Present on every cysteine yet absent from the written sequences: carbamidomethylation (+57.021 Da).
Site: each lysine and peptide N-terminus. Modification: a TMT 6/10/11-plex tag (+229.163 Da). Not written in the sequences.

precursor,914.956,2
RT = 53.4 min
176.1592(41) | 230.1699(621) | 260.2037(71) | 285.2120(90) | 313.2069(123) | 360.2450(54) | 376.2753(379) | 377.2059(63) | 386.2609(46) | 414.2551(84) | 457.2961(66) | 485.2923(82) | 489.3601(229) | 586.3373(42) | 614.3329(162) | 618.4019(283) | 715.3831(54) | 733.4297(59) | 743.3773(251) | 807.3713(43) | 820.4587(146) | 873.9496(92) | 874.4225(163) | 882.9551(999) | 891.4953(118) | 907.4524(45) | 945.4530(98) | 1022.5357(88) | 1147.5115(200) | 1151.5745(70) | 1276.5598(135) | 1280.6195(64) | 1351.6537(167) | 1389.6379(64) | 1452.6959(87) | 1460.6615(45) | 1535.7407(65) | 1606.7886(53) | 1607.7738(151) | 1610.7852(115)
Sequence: M[+15.9949]TAEEMASDELK (very strong)
Monoisotopic mass: 1827.9000 Da | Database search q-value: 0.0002 | Measured neutral mass: 1827.897 Da | Residues whose order the peaks leave open: none
Marked peaks: y1 = 376.28 | y2 = 489.36 | y3 = 618.40 | y4 = 733.43 | y5 = 820.46 | y6 = 891.50 | y7 = 1022.54 | y8 = 1151.57 | y9 = 1280.62 | y10 = 1351.65 | y11 = 1452.70 | b1 = 377.21 | b5 = 807.37 | b2-64 = 414.26 | b3-64 = 485.29 | b4-64 = 614.33 | b5-64 = 743.38 | b7-64 = 945.45 | b9-64 = 1147.51 | b10-64 = 1276.56 | b11-64 = 1389.64 | precursor-64(2+) = 882.96 | cleaved tag = 230.17

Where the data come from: Species listed for the study: Homo sapiens and Mus musculus. Sample conditions: method: TMT isobaric labelling, high pH reversed-phase fractionation, nanoLC-MS/MS DDA; fraction: fraction 7. Cleaved with trypsin. Fragmentation technique: HCD.